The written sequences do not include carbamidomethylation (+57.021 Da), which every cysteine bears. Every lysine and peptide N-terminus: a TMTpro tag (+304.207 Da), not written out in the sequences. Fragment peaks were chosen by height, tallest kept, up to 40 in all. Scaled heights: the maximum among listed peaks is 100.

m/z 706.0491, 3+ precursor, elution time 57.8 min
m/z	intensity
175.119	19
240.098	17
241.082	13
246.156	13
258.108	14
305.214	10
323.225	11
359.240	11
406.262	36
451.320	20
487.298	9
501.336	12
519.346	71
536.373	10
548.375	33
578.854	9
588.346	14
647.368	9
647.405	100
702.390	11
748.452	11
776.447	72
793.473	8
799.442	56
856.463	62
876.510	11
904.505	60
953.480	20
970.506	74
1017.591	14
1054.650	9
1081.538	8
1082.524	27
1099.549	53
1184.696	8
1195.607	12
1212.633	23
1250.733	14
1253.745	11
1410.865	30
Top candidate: TLQEQLENGPNTQLAR
Conf.: very high
Calculated monoisotopic mass: 2115.1245 Da; Precursor error: +0.5 ppm; Explained intensity: 82%; Bonds covered: 15 of 15; Protein: Ribosome-binding protein 1 (Rrbp1, F1M853); Organism: Rattus norvegicus
Ions assigned: y1 175.119; int. QE-H2O 240.098; y2 246.156; int. QE 258.108; tag ion 305.214; y3 359.240; b1 406.262; y4 487.298; b2-H2O 501.336; b2 519.346; y5 588.346; b3 647.405; y6 702.390; a4 748.452; b4 776.447; y7 799.442; y8 856.463; a5 876.510; b5 904.505; y9-NH3 953.480; y9 970.506; b6 1017.591; y10-H2O 1081.538; y10-NH3 1082.524; y10 1099.549; y11-NH3 1195.607; y11 1212.633

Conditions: Source species: Rattus norvegicus. Recorded for this sample: material: hippocampus; time: aged (70 weeks old at start); tmt mix: ethanol gavage and water gavage rats; fraction: 19. Proteolysis: trypsin. Spectra were acquired on Q Exactive HF.